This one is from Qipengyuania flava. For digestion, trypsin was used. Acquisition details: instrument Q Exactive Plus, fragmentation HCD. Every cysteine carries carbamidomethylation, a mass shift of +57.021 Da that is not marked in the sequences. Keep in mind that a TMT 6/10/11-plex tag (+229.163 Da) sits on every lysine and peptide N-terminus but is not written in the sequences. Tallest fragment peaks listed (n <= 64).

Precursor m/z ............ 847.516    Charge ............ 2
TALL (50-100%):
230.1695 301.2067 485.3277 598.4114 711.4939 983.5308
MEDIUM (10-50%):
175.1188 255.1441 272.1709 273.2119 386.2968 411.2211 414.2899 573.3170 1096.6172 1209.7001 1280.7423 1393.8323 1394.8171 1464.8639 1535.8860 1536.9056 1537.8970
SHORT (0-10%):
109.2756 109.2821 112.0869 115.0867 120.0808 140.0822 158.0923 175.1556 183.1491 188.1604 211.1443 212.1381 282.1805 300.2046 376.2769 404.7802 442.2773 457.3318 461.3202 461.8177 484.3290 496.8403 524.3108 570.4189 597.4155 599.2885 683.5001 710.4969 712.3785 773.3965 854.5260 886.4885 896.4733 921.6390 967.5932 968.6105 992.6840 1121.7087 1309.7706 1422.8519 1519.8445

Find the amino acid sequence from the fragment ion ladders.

The 2+ precursor ion, m/z 847.516, has neutral mass 1693.017 Da.

y ions: C-terminus first, starting mass water plus a proton (19.018):
y1 175.1188: +156.1010 = R
y2 272.1709: +97.0521 = P
y4 442.2773: +170.1064 = a gap, perhaps A + V, or G + L/I
y5 573.3170: +131.0397 = M
y7 773.3965: +200.0795 = a gap, perhaps A + E
y8 886.4885: +113.0920 = L/I
y9 983.5308: +97.0423 = P
y10 1096.6172: +113.0864 = L/I
y11 1209.7001: +113.0829 = L/I
y12 1280.7423: +71.0422 = A
y13 1393.8323: +113.0900 = L/I
Step from the final y ion to the whole peptide (MH+): 300.19 = A with the terminal +229.16

The b ladder begins at 1.007 (a proton) and is read from the N-terminus:
b1 301.2067: +300.1994 = A with the terminal +229.16
b2 414.2899: +113.0832 = L/I
b3 485.3277: +71.0378 = A
b4 598.4114: +113.0837 = L/I
b5 711.4939: +113.0825 = L/I
b7 921.6390: +210.1451 = a gap, perhaps L/I + P
b9 1121.7087: +200.0697 = a gap, perhaps A + E
b11 1309.7706: +188.0619 = a gap, perhaps G + M, or S + T
b12 1422.8519: +113.0813 = L/I
Interval from the last b ion to the full peptide (MH+ less H2O): 253.16 = a gap, perhaps P + R

The complement of y 442.2773 lies 57.02 from b 1309.7706: G

These singly charged ions give only part of the sequence: ALALLPL[gap 200.0697]MGLPR. I and L are not distinguished.

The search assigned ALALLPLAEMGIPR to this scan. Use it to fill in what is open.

AE accounts for the 200.0697 gap (calc. 200.080).
The whole peptide comes to 1693.016 Da, against 1693.017 measured.

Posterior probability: 0.99
Labelled peaks: y9 = 983.5308 | b4 = 598.4114 | b5 = 711.4939 | b3 = 485.3277 | b1 = 301.2067 | tag ion = 230.1695 | b2 = 414.2899 | y12 = 1280.7423 | y10 = 1096.6172 | y5 = 573.3170 | y2-NH3 = 255.1441 | y13 = 1393.8323 | y2 = 272.1709 | y11 = 1209.7001 | a1 = 273.2119 | a2 = 386.2968 | y1 = 175.1188 | int(PLAE) = 411.2211 | a4 = 570.4189 | imm. R-NH3 = 112.0869 | b7 = 921.6390 | b9 = 1121.7087 | int(LP) = 211.1443 | y8 = 886.4885 | int(LP-CO) = 183.1491 | b11 = 1309.7706 | a5 = 683.5001 | int(PLAEMG) = 599.2885 | int(PLA) = 282.1805 | y7 = 773.3965 | y4 = 442.2773 | y1-NH3 = 158.0923 | a3 = 457.3318 | b12 = 1422.8519